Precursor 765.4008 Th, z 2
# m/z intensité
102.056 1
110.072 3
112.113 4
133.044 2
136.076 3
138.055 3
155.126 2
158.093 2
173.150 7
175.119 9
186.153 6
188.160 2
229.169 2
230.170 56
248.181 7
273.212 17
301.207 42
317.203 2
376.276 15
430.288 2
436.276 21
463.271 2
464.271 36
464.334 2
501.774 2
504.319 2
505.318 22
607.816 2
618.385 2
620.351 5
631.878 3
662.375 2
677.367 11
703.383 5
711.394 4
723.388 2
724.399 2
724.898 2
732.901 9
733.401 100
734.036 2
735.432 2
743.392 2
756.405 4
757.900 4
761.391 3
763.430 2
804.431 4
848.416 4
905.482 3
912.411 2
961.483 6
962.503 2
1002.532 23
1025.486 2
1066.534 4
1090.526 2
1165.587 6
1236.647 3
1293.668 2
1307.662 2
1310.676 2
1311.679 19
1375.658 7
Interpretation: [TMT6plex]-AYPTTM[Oxidation]DEK[TMT6plex]
How sure: confident
Elemental formula: C61[13C]8H110N12[15N]2O22S
Precursor mass error: +1.4 ppm
Intensity explained: 71%
Cleavages seen: 7 of 8
Source protein: Apolipoprotein C-II (APOC2, P12278)
Measured neutral mass: 1528.787 Da
Explained peaks:
ion	m/z
parent-CH4SO^2	733.401
whole tag	230.170
b1	301.207
b2	464.271
y7-CH4SO	1002.532
y2	505.318
a2	436.276
a1	273.212
y1	376.276
b7-CH4SO	961.483
y4-CH4SO	703.383
y3	620.351
y7	1066.534
y5-CH4SO	804.431
parent-H2O^2	756.405
Imm-Y	136.076
y6-CH4SO	905.482
b4	662.375
a5	735.432
b5	763.430
b7	1025.486
b8-CH4SO	1090.526
Imm-E	102.056

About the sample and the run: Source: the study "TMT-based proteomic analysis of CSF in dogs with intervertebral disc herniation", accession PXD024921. The sample was obtained from Canis lupus familiaris. Proteins were cut into peptides with trypsin. Acquired on Q Exactive Plus.